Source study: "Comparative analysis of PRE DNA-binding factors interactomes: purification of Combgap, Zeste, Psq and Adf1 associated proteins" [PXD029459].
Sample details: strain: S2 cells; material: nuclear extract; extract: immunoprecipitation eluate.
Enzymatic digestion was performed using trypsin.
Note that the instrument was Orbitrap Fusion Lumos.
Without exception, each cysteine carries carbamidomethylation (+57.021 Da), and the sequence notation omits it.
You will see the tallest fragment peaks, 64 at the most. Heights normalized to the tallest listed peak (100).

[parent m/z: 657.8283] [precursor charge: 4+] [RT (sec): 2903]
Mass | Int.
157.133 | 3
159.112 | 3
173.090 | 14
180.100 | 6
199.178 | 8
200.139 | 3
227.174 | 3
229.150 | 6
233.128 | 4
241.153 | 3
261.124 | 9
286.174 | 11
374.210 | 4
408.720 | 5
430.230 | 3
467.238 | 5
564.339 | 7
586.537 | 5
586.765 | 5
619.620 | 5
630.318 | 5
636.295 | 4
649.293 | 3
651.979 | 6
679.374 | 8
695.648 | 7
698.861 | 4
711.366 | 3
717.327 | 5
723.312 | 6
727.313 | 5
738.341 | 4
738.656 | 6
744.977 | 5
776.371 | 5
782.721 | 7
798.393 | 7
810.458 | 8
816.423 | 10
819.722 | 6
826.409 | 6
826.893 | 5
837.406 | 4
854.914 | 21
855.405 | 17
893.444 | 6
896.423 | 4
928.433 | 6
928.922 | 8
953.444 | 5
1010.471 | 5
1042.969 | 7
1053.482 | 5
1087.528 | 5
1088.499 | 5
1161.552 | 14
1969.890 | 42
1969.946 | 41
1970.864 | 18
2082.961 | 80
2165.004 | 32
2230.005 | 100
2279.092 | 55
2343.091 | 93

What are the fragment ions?
564.34 y4 | 679.37 y5 | 816.42 y6 | 408.72 y6^2 | 630.32 y10^2 | 698.86 y11^2 | 826.41 y14^2 | 854.91 y15^2 | 928.43 y16^2 | 1969.95 y17 | 2082.96 y18 | 2230.01 y19 | 2343.09 y20 | 173.09 b2 | 286.17 b3 | 2279.09 y20-CH4SO | 199.18 internal-IL-CO | 227.17 internal-IL | 233.13 internal-LM(ox)-CO | 261.12 internal-LM(ox) | 374.21 internal-ILM(ox)

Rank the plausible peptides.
{"TAILM(ox)LNM(ox)GGPTHTDQVHDYLLR": 0.99}

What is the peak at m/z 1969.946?
The annotation at m/z 1969.946 is y17, which stands for the last 17 residues (NMGGPTHTDQVHDYLLR), charge 1+.

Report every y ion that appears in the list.
y4, y5, y6, y10, y11, y14, y15, y16, y17, y18, y19 and y20.

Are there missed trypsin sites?
Zero.